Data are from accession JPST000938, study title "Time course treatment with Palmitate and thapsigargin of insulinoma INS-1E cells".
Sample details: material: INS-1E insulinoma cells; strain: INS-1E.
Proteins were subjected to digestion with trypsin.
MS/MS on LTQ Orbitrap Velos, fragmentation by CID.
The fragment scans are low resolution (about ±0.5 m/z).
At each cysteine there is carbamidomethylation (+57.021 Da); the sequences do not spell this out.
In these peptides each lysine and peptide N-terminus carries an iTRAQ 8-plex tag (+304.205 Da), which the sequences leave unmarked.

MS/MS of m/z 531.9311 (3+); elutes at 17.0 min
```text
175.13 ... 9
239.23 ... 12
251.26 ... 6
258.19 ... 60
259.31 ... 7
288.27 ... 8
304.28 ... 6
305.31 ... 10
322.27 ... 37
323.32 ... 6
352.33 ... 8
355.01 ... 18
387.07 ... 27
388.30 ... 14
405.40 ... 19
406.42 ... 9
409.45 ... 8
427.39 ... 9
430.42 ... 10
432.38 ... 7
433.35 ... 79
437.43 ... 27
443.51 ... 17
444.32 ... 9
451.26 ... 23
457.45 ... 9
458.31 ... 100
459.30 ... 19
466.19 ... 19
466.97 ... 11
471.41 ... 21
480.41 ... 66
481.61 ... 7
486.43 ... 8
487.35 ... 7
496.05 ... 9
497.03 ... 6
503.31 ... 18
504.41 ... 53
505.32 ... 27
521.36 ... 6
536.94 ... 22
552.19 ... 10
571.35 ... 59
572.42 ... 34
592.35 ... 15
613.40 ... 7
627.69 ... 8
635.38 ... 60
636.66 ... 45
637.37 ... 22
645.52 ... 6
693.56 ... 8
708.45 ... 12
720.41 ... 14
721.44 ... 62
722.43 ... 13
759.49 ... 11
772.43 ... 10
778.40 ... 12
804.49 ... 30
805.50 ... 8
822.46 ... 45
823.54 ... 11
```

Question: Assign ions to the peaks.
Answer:
mz,ion
175.13,y1 +R
322.27,y2 +M[+15.9949]
451.26,y3 +E
635.38,y5 +LA
772.43,y6 +H
387.07,y6++
258.19,y6+++
437.43,y7++ +T
521.36,b2 +TD
592.35,b3 +A
721.44,b4 +E
822.46,b5 +T
480.41,b6++ +H
536.94,b7++ +L
636.66,b9++ +AE
304.28,y2-H2O
503.31,b2-H2O
804.49,b5-H2O
471.41,b6-H2O++
722.43,b4 isotope
805.50,b5-H2O isotope
823.54,b5 isotope

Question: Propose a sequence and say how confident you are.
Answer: TDAETHLAEM[+15.9949]R
ID confidence: high, 99%